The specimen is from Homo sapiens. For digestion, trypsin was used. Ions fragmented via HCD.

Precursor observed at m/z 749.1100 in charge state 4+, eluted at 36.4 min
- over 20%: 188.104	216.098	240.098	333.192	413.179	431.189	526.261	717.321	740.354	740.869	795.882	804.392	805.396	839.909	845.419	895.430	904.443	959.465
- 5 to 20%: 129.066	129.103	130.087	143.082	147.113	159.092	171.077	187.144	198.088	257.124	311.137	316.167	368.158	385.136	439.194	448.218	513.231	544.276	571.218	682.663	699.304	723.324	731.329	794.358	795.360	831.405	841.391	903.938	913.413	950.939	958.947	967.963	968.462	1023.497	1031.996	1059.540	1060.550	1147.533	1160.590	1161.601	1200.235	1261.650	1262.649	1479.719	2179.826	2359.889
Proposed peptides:
1) NTNTINNGTQQQAQSMTTTIKPGDDWK with an M+1 precursor (85%)
2) NTNTINN[Deamidated]GTQQQAQSMTTTIKPGDDWK (5%)
PTMs: none
Calculated mass: 2991.3992 Da
Cleavages seen: 17 of 26
Organism: Homo sapiens
Neutral mass: 2992.411 Da (M+1 peak)
Interpreted peaks for the leading candidate: 129.103 y1-H2O; 130.087 y1-NH3; 147.113 y1; 159.092 W immonium; 188.104 a2; 198.088 b2-H2O; 216.098 b2; 257.124 int. QQ; 316.167 y2-NH3; 333.192 y2; 385.136 int. PGDD; 413.179 b4-H2O; 431.189 b4; 448.218 y3; 526.261 b5-H2O; 544.276 b5; 571.218 int. PGDDW; 699.304 y6-H2O; 717.321 y6; 740.354 y13^2; 795.882 y14-NH3^2; 804.392 y14^2; 831.405 y15-NH3^2; 839.909 y15^2; 845.419 y7; 895.430 y16-NH3^2; 903.938 y16^2; 904.443 y16^2 M+1; 913.413 b9-NH3; 959.465 y17-NH3^2; 967.963 y17^2; 968.462 y17^2 M+1; 1023.497 y18-NH3^2; 1031.996 y18^2; 1059.540 y9; 1060.550 y9 M+1; 1160.590 y10; 1161.601 y10 M+1; 1261.650 y11; 1262.649 y11 M+1; 1479.719 y13